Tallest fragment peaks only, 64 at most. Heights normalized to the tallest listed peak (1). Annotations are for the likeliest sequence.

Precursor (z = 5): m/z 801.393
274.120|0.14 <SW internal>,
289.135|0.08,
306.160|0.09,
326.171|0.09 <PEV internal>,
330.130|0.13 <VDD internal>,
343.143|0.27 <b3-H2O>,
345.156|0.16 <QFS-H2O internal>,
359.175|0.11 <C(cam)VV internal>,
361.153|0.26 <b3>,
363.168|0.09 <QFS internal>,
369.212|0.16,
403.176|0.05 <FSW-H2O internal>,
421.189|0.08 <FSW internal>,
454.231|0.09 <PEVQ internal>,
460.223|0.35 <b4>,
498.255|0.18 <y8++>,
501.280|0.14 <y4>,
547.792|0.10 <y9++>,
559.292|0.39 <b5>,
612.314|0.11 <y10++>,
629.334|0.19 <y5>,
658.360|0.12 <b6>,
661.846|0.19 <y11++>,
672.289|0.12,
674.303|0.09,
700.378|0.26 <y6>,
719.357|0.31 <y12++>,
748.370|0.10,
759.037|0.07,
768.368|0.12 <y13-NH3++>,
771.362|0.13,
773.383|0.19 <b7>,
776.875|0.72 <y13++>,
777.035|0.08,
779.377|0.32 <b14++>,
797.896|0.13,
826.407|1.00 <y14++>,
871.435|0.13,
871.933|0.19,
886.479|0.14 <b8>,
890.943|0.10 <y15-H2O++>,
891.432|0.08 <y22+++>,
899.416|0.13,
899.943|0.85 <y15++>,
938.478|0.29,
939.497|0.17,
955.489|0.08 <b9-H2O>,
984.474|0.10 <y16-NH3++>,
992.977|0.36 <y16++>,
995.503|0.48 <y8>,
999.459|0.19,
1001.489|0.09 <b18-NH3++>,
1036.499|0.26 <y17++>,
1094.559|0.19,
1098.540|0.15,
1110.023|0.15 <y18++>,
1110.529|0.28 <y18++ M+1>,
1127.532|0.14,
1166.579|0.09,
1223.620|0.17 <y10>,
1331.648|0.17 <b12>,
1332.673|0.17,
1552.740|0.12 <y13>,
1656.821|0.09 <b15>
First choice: VTC(cam)VVVDISKDDPEVQFSWFVDDVEVH(cam)TAQTQPR
Probability correct: 75%

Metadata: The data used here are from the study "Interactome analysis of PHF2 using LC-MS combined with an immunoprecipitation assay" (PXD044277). Source species: Homo sapiens. Sample details: strain: HepG2; material: cells; genotype: overexpression of Flag/SBP-tagged PHF2; extract: anti-Flag affinity pull-down; treatment: bait: Flag/SBP-PHF2. Proteins were proteolysed with trypsin. These are HCD spectra acquired on Q Exactive.